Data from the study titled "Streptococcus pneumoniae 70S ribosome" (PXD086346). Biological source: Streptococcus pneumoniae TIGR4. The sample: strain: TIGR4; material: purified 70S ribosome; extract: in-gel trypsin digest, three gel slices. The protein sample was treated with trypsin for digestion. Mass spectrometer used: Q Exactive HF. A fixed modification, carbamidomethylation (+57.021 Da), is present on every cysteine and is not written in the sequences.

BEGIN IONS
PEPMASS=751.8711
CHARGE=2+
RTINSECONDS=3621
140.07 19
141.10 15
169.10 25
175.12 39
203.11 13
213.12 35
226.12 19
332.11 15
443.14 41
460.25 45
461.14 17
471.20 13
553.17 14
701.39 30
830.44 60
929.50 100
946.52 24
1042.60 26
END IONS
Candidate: ETDDIVEQIGVER
Confidence: 0.99
Runners-up: none in contention
Modifications: none; Chemical formula: C62H103N17O26; Monoisotopic mass: 1501.7260 Da; Bond coverage: 6 of 12; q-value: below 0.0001; Species: Streptococcus pneumoniae; Order taken from the database: E1-D4, Q8-I9, G10-E12
Annotated peaks:
175.12	y1
203.11	a2
332.11	int TDD
443.14	b4-H2O
460.25	y4
461.14	b4
701.39	y6
830.44	y7
929.50	y8
1042.60	y9